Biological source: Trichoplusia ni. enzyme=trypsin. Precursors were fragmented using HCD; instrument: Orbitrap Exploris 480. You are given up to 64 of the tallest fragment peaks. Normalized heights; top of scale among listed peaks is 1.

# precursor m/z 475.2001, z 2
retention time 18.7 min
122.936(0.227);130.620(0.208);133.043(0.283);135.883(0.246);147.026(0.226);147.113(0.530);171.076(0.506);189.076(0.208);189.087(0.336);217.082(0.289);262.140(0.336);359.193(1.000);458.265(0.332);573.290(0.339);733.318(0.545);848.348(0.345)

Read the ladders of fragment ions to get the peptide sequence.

Precursor neutral mass is 948.386 Da (m/z 475.2001, charge state 2+).

y series, read from the C-terminus, starting from water plus a proton (19.018):
y1 147.113: +128.095 = K
y2 262.140: +115.027 = D
y3 359.193: +97.053 = P
y4 458.265: +99.072 = V
y5 573.290: +115.025 = D
y6 733.318: +160.028 = C(+57.02)
y7 848.348: +115.030 = D
Spacing between the final y ion and MH+: 101.04 = T

Record: peptide TDC[Carbamidomethyl]DVPDK, matched; mass 948.386 Da, calculated.

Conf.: very strong, 99%
Labelled peaks:
- imm C(cam), 133.04
- y1, 147.11
- a2, 189.09
- b2, 217.08
- y2, 262.14
- y3, 359.19
- y4, 458.27
- y5, 573.29
- y6, 733.32
- y7, 848.35